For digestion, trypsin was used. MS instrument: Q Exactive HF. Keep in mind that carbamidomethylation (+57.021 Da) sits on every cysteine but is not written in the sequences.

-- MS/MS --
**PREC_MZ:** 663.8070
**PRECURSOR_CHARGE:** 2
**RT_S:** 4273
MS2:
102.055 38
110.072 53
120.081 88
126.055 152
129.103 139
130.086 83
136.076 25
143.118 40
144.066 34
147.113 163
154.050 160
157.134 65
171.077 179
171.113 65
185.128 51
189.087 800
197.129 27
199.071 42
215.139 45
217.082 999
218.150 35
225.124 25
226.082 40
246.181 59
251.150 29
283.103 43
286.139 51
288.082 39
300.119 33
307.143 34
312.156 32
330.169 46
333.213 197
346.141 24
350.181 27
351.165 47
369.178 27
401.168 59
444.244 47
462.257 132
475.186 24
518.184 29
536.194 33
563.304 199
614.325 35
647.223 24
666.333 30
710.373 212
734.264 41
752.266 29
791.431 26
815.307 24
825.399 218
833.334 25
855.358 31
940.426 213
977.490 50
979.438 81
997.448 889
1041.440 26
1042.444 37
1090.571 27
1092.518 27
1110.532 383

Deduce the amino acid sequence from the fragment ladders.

For the precursor at m/z 663.8070 in charge state 2+, the neutral mass is 1325.599 Da.

y-ion ladder, read starting at the C-terminus, from H2O plus a proton (19.018):
y1 147.113: +128.095 = K
y2 246.181: +99.068 = V
y3 333.213: +87.032 = S
y4 462.257: +129.044 = E
y5 563.304: +101.047 = T
y6 710.373: +147.069 = F
y7 825.399: +115.026 = D
y8 940.426: +115.027 = D
y9 997.448: +57.022 = G
y10 1110.532: +113.084 = L/I
Beyond the last y ion, up to the whole peptide (MH+): 216.07 = a gap that fits D + T, or E + S (order open)

Stepping through the b ions from the N-terminus, beginning from a proton (1.007):
b2 217.082: +216.075 = a gap that fits D + T, or E + S (order open)
b3 330.169: +113.087 = L/I

Putting the steps together: [216.075 Da]LGDDFTESVK. This is not a full sequence. L stands for leucine or isoleucine, which have the same mass.

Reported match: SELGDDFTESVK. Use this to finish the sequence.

- SE: calculated 216.075, observed 216.075
The peptide's calculated mass is 1325.599 Da.

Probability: 99%
Identified fragments:
- immonium E, 102.055
- immonium F, 120.081
- y1-H2O, 129.103
- y1-NH3, 130.086
- int LG-CO, 143.118
- y1, 147.113
- int LG, 171.113
- a2, 189.087
- b2-H2O, 199.071
- b2, 217.082
- y2, 246.181
- int LGD, 286.139
- int GDD, 288.082
- b3-H2O, 312.156
- b3, 330.169
- y3, 333.213
- b4-H2O, 369.178
- int LGDD, 401.168
- y4-H2O, 444.244
- y4, 462.257
- y5, 563.304
- y6, 710.373
- y7, 825.399
- y8, 940.426
- y9-H2O, 979.438
- y9, 997.448
- y10-H2O, 1092.518
- y10, 1110.532